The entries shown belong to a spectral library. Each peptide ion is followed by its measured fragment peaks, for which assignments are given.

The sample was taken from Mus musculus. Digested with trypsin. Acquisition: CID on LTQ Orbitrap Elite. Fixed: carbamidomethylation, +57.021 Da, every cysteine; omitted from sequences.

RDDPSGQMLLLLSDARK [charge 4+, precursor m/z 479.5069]
263.1245 12
272.1298 23
286.1273 19 b5++
291.6346 11
305.6326 23 b6-H2O++
314.1458 15
369.6617 28 b7-H2O++
378.6667 19 b7++
386.7210 35
387.1620 30 b3
439.4771 45
444.1871 10 b8++
448.9268 26 y12+++
458.2845 27 y8++
460.5037 42
460.7545 23
470.5017 19
470.7491 51
470.9993 51
475.5058 32
475.7547 18
484.2145 10 b4
491.7250 14 b9-H2O++
510.2888 10 y14+++
514.8265 52 y9++
547.2803 19
547.6066 18
548.2654 19 b10-H2O++
571.2465 18 b5
573.7636 30
576.3094 22 y5
580.3470 100 y10++
585.6330 50
591.2863 16
604.8080 17 b11-H2O++
613.6695 62
644.3766 35 y11++
672.8864 72 y12++
689.3929 10 y6
738.3149 16 b7-H2O
Probability: 0.99